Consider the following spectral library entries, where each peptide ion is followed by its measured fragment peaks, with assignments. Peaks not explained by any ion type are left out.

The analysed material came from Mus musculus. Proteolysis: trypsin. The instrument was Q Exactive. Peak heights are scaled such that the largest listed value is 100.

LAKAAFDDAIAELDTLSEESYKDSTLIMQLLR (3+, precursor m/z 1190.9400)
-----
120.081 : 100.0 <Imm-F>
173.092 : 77.7 <int AE-CO>
175.119 : 45.2 <y_1>
185.128 : 11.2 <b_2>
201.087 : 35.6 <int AE>
217.082 : 18.0 <int DT>
235.107 : 13.2 <int FD-CO>
263.102 : 51.9 <int FD>
288.203 : 17.3 <y_2>
312.155 : 17.4 <int LDT-H2O>
314.170 : 22.1 <int IAE>
330.166 : 15.9 <int LDT>
334.139 : 17.7 <int AFD>
346.123 : 13.5 <int SEE>
401.287 : 17.8 <y_3>
429.197 : 21.5 <int AELD>
529.344 : 20.8 <y_4>
660.385 : 53.5 <y_5>
773.469 : 26.6 <y_6>
886.553 : 19.0 <y_7>
956.986 : 22.9 <y_16 2+>
987.605 : 17.9 <y_8>
1013.531 : 12.5 <y_17 2+>
1064.054 : 27.7 <y_18 2+>
1074.633 : 66.2 <y_9>
1075.636 : 67.3 <y_9 isotope>
1121.566 : 18.6 <y_19 2+>
1178.110 : 21.0 <y_20 2+>
1178.611 : 41.9 <y_20 2+ isotope>
1242.630 : 28.2 <y_21 2+>
1278.150 : 70.6 <y_22 2+>
1317.755 : 53.7 <y_11>
1334.689 : 18.1 <y_23 2+>
1335.193 : 47.7 <y_23 2+ isotope>
1370.206 : 11.9 <y_24 2+>
1370.711 : 28.9 <y_24 2+ isotope>
1480.820 : 29.3 <y_12>
1567.850 : 53.5 <y_13>
1696.891 : 36.4 <y_14>
1825.935 : 20.2 <y_15>
1912.967 : 50.2 <y_16>
-----
How sure: good